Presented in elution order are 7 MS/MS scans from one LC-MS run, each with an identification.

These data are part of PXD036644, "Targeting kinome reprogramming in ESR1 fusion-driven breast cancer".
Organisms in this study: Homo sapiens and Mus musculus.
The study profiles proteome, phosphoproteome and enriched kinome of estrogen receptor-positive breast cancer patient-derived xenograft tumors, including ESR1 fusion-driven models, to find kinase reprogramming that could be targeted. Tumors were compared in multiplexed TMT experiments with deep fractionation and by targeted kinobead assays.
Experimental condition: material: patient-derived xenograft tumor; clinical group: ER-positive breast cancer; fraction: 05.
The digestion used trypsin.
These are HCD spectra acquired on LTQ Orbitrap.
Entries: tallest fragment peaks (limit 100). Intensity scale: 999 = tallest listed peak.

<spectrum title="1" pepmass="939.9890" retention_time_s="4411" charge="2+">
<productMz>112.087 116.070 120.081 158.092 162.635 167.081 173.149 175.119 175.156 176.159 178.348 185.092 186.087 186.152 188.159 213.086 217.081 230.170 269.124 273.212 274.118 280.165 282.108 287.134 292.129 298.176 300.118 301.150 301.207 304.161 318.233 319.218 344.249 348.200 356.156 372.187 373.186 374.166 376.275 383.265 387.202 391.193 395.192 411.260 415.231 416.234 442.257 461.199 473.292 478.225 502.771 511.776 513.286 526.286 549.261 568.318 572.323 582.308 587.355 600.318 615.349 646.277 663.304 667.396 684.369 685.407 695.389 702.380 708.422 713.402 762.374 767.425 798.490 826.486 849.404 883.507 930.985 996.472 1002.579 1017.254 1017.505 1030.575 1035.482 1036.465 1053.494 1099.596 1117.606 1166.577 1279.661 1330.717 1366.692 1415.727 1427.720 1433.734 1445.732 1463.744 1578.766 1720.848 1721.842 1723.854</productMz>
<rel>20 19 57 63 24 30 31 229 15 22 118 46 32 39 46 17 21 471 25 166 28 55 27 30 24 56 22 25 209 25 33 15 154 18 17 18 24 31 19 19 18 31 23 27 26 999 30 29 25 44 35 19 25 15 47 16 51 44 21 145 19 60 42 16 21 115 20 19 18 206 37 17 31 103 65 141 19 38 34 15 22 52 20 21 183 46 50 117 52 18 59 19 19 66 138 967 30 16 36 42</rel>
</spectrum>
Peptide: (+229.16)-ADPSLLGFSVNASSER
Conf.: secure, 99%
Assigned peaks: 416.234 b2; 1463.744 y14; 230.170 cleaved tag; 175.119 y1; 301.207 b1; 713.402 b5; 1053.494 y10; 273.212 a1; 600.318 b4; 883.507 b7; 1445.732 y14-H2O; 1166.577 y11; 685.407 a5; 826.486 b6; 849.404 y8; 158.092 y1-NH3; 646.277 y6-NH3; 1366.692 y13; 120.081 imm(F); 298.176 internal PSL; 280.165 internal PSL-H2O; 1030.575 b8; 1279.661 y12; 572.323 a4; 1117.606 b9; 549.261 y5; 1099.596 b9-H2O; 185.092 internal PS; 582.308 b4-H2O; 478.225 y4; 663.304 y6; 996.472 y9; 762.374 y7; 1002.579 a8; 186.087 internal NA; 391.193 y3; 798.490 a6; 374.166 y3-NH3; 167.081 internal PS-H2O; 287.134 y2-NH3; 1578.766 y15; 461.199 y4-NH3; 274.118 internal GFS-H2O; 411.260 internal PSLL; 282.108 internal DPS-H2O; 513.286 b3; 301.150 internal SVN; 304.161 y2; 292.129 internal GFS; 373.186 y3-H2O; 300.118 internal DPS; 217.081 internal SE; 1036.465 y10-NH3; 112.087 imm(R-NH3); 1035.482 y10-H2O; 695.389 b5-H2O; 930.985 precursor-H2O++; 615.349 internal PSLLGF; 372.187 internal SVNA; 1330.717 b11; 213.086 internal DP

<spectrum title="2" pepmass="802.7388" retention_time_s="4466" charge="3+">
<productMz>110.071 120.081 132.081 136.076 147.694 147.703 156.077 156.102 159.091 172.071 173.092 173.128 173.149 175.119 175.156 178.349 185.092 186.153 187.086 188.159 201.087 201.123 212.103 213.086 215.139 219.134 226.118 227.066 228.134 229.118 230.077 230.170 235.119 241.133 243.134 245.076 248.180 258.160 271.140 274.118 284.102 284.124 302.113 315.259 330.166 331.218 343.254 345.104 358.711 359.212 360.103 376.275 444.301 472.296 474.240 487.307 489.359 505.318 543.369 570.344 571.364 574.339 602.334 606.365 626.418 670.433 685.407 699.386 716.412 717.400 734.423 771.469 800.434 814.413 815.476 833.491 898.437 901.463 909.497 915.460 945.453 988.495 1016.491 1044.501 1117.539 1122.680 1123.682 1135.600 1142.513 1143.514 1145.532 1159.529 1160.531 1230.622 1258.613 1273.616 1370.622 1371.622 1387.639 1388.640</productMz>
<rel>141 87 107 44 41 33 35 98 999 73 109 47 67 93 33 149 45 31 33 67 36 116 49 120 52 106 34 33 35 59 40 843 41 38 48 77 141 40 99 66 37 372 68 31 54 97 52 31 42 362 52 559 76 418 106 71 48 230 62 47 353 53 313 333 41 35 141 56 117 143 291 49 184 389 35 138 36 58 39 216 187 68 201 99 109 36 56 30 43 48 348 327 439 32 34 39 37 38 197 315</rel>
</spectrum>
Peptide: (+229.16)-ELVNDDEDIDWVQTEK(+229.16)
Conf.: secure, 99%
Assigned peaks: 159.091 imm(W); 230.170 cleaved tag; 376.275 y1; 1160.531 b8 isotope; 472.296 b2; 359.212 b1; 571.364 b3; 606.365 y3; 1159.529 b8; 1388.640 b10 isotope; 734.423 y4; 505.318 y2; 915.460 b6; 1387.639 b10; 800.434 b5; 717.400 y4-NH3; 685.407 b4; 833.491 y5; 716.412 y4-H2O; 201.123 internal DI-CO; 1044.501 b7; 331.218 a1; 245.076 internal DE; 444.301 a2; 487.307 y2-H2O; 302.113 internal DW; 274.118 internal DW-CO; 543.369 a3; 229.118 internal DI; 360.103 internal DDE; 1143.514 b8-NH3 isotope; 1142.513 b8-NH3; 358.711 y4-H2O++; 230.077 internal ND; 1371.622 b10-NH3 isotope; 1370.622 b10-NH3; 898.437 b6-NH3; 815.476 y5-H2O; 228.134 internal VQ; 227.066 internal DE-H2O; 345.104 internal NDD

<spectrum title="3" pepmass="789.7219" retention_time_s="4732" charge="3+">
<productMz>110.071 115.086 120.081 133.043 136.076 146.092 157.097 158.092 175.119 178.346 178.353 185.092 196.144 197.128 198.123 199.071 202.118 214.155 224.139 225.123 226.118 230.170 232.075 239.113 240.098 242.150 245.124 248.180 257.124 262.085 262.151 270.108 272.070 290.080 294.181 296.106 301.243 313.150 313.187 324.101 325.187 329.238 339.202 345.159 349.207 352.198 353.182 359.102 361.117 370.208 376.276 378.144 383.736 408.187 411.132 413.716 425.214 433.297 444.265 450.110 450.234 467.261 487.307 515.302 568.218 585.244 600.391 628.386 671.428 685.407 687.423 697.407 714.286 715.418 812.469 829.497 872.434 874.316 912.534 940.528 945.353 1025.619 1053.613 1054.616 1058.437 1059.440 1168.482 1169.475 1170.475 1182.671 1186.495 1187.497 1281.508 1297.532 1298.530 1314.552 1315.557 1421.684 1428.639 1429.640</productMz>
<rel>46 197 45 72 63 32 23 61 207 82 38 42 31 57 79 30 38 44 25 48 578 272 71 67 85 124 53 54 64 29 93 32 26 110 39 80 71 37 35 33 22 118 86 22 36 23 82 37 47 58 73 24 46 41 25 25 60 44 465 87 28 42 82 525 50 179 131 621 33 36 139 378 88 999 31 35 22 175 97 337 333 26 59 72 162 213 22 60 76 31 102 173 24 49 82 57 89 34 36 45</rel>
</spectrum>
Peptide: (+229.16)-VDALSPQLQQLAC(+57.02)EC(+57.02)YSR
Conf.: secure, 99%
Assigned peaks: 715.418 b5; 628.386 b4; 226.118 internal PQ; 515.302 b3; 444.265 b2; 697.407 b5-H2O; 940.528 b7; 945.353 y7; 230.170 cleaved tag; 1059.440 y8 isotope; 175.119 y1; 585.244 y4; 874.316 y6; 1058.437 y8; 687.423 a5; 600.391 a4; 242.150 internal QL; 329.238 b1; 290.080 internal C(+57.02)E; 1186.495 y9; 912.534 a7; 262.151 y2; 1315.557 y10 isotope; 714.286 y5; 450.110 internal C(+57.02)EC(+57.02); 339.202 internal PQL; 487.307 a3; 296.106 internal C(+57.02)Y-CO; 198.123 internal PQ-CO; 1170.475 y9-NH3 isotope; 133.043 imm(C(cam)); 1054.616 b8 isotope; 232.075 internal AC(+57.02); 301.243 a1; 257.124 internal QQ; 136.076 imm(Y); 158.092 y1-NH3; 1169.475 y9-NH3; 425.214 y3; 1053.613 b8; 370.208 internal QLQ; 1314.552 y10; 245.124 y2-NH3; 568.218 y4-NH3; 1297.532 y10-NH3; 361.117 internal AC(+57.02)E; 214.155 internal QL-CO; 185.092 internal SP; 467.261 internal PQLQ; 408.187 y3-NH3; 313.150 internal SPQ; 313.187 internal QLA; 324.101 internal C(+57.02)Y; 812.469 b6; 262.085 internal C(+57.02)E-CO; 272.070 internal C(+57.02)E-H2O; 1025.619 a8; 411.132 internal C(+57.02)YS; 157.097 internal SP-CO; 345.159 internal LAC(+57.02); 1168.482 y9-H2O

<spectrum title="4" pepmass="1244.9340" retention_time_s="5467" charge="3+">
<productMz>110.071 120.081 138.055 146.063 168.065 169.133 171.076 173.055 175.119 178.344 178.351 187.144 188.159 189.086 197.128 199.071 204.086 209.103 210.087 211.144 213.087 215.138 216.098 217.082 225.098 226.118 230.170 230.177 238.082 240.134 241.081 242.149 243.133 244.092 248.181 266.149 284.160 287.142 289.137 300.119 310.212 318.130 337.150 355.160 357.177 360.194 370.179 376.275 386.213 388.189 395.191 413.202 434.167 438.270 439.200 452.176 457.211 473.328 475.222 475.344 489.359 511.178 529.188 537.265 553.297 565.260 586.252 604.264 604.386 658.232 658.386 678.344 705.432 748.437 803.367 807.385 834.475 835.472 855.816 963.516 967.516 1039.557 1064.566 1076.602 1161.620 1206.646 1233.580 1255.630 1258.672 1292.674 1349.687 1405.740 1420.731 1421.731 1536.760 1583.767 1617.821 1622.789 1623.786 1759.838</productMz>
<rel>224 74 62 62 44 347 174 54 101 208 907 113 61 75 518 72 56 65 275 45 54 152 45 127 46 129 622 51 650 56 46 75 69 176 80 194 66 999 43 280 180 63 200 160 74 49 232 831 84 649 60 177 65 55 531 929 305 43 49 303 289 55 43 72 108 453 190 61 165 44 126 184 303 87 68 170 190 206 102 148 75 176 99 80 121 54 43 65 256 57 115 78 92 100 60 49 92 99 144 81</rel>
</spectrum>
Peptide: (+42.01)-MITSELPVLQDSTNETTAHSDAGSELEETEVK(+229.16)
Conf.: secure, 99%
Assigned peaks: 287.142 b2; 376.275 y1; 388.189 b3; 230.170 cleaved tag; 457.211 b4-H2O; 475.344 y2; 705.432 y4; 300.119 internal TSE-H2O; 370.179 b3-H2O; 110.071 imm(H); 834.475 y5; 586.252 b5-H2O; 310.212 internal LPV; 244.092 internal DAG; 604.386 y3; 963.516 y6; 1623.786 y13 isotope; 1349.687 y10; 553.297 internal PVLQD; 1421.731 y11 isotope; 1622.789 y13; 1420.731 y11; 1759.838 y14; 1076.602 y7; 357.177 internal LQD; 318.130 internal TSE; 146.063 a1; 604.264 b5; 1292.674 y9; 438.270 internal PVLQ; 475.222 b4; 360.194 a3; 216.098 internal AGS

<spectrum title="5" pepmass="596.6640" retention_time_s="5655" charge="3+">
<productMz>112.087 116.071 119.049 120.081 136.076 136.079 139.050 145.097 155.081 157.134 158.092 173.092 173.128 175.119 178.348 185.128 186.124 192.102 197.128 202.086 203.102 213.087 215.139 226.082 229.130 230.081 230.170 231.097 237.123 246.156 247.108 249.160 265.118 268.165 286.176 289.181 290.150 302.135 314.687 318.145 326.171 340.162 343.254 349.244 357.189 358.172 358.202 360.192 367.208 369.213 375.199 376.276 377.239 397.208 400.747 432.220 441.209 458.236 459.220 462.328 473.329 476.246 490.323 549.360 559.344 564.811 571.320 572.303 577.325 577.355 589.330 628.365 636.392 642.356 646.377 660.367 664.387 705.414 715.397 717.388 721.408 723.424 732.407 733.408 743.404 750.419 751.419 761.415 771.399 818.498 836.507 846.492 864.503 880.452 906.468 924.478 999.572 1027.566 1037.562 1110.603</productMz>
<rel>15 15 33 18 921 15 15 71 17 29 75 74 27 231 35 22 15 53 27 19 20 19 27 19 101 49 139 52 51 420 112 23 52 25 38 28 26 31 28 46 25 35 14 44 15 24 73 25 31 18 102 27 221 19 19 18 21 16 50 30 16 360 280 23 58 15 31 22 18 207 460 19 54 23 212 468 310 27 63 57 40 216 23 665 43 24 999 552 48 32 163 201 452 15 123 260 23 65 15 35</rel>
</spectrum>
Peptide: (+229.16)-FLSSSLYTALTEAR
Conf.: secure, 99%
Assigned peaks: 751.419 b5; 136.076 imm(Y); 733.408 b5-H2O; 761.415 y7; 660.367 y6; 589.330 y5; 864.503 b6; 246.156 y2; 476.246 y4; 664.387 b4; 490.323 b2; 924.478 y8; 175.119 y1; 377.239 b1; 723.424 a5; 646.377 b4-H2O; 577.355 b3; 846.492 b6-H2O; 836.507 a6; 230.170 cleaved tag; 906.468 y8-H2O; 247.108 internal YT-H2O; 375.199 y3; 229.130 y2-NH3; 158.092 y1-NH3; 173.092 internal TA; 145.097 internal TA-CO; 1027.566 b7; 559.344 b3-H2O; 636.392 a4; 265.118 internal YT; 231.097 internal TE; 237.123 internal YT-CO; 459.220 y4-NH3; 349.244 a1; 743.404 y7-H2O; 286.176 internal TAL; 1110.603 b8-H2O; 571.320 y5-H2O; 302.135 internal TEA; 462.328 a2; 157.134 internal AL-CO; 215.139 internal LT; 197.128 internal LT-H2O; 268.165 internal TAL-H2O; 358.172 y3-NH3; 642.356 y6-H2O; 999.572 a7; 549.360 a3; 572.303 y5-NH3; 185.128 internal AL; 203.102 internal TE-CO; 213.087 internal TE-H2O; 120.081 imm(F); 155.081 internal TA-H2O; 458.236 y4-H2O; 1037.562 y9; 112.087 imm(R-NH3); 357.189 y3-H2O

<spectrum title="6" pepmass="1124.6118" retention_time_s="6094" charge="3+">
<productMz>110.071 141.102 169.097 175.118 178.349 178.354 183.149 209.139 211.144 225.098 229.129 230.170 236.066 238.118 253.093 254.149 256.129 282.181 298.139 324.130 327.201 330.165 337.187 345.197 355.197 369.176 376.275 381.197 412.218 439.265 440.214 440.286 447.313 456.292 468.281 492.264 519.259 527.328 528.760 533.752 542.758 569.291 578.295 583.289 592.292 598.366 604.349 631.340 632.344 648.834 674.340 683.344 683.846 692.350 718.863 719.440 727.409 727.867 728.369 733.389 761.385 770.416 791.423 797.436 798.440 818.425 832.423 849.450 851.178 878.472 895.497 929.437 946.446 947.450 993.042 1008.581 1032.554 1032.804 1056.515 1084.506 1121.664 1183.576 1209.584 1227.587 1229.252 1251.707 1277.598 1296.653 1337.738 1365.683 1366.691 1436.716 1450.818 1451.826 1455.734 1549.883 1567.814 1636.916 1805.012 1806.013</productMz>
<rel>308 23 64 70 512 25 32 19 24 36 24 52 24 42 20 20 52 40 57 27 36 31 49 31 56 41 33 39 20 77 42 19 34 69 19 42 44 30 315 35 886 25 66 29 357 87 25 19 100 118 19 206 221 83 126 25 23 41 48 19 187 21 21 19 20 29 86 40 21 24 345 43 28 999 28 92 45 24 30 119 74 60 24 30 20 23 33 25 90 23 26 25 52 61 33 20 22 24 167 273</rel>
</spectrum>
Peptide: (+229.16)-DSSLEADHVISAIPASVLSELLPAEAAPLAR
Conf.: secure, 99%
Assigned peaks: 947.450 b7; 542.758 b8++; 592.292 b9++; 895.497 y9; 110.071 imm(H); 1806.013 y18 isotope; 683.846 b11-H2O++ isotope; 683.344 b11-H2O++; 761.385 b5; 1805.012 y18; 718.863 b12-H2O++; 1084.506 b8; 648.834 b10++; 632.344 b4; 1008.581 y10; 1337.738 y13; 598.366 y6; 832.423 b6; 692.350 b11++; 439.265 y4-NH3; 1121.664 y11; 175.118 y1; 456.292 y4; 169.097 internal PA; 1451.826 y14 isotope; 1183.576 b9; 298.139 internal PAE; 355.197 internal PASV; 256.129 internal PAS; 230.170 cleaved tag; 1450.818 y14; 728.369 b12++ isotope; 519.259 b3; 929.437 b7-H2O; 440.214 internal PAEAA; 238.118 internal PAS-H2O; 369.176 internal PAEA; 727.867 b12++; 282.181 internal AIP; 225.098 internal DH-CO; 533.752 b8-H2O++; 183.149 internal IP-CO; 345.197 b1; 330.165 internal SLE; 527.328 y5; 1056.515 a8; 583.289 b9-H2O++; 324.130 internal ADH; 1366.691 b11-H2O isotope; 1436.716 b12-H2O; 1296.653 b10; 604.349 a4; 878.472 y9-NH3; 229.129 y2-NH3; 1636.916 y16; 211.144 internal IP; 1365.683 b11-H2O; 141.102 internal PA-CO; 727.409 y7; 1567.814 b13; 798.440 y8; 253.093 internal DH; 1549.883 y15; 468.281 internal PASVL; 733.389 a5

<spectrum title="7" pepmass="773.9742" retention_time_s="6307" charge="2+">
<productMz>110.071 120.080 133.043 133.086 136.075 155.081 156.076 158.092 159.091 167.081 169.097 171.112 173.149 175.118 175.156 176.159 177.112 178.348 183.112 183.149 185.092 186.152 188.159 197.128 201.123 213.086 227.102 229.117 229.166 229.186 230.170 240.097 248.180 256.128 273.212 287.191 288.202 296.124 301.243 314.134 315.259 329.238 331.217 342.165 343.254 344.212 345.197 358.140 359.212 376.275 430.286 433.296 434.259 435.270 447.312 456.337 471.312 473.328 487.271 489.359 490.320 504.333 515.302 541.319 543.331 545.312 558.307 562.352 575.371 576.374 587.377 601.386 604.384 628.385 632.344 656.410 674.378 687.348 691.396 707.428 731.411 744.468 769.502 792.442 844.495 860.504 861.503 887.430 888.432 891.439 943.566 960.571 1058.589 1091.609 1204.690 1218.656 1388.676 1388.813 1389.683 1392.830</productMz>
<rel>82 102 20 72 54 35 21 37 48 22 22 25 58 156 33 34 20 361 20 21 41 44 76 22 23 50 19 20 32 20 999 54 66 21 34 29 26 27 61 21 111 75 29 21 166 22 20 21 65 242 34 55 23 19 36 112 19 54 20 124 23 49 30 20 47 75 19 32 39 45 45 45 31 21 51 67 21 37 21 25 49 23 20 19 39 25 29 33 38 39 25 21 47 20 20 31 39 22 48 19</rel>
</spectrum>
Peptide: (+229.16)-ISDSVLVDIK(+229.16)
Conf.: secure, 99%
Assigned peaks: 230.170 cleaved tag; 376.275 y1; 343.254 b1; 489.359 y2; 315.259 a1; 545.312 b3; 632.344 b4; 731.411 b5; 1058.589 b8; 844.495 b6; 430.286 b2; 604.384 y3; 943.566 b7; 1204.690 y9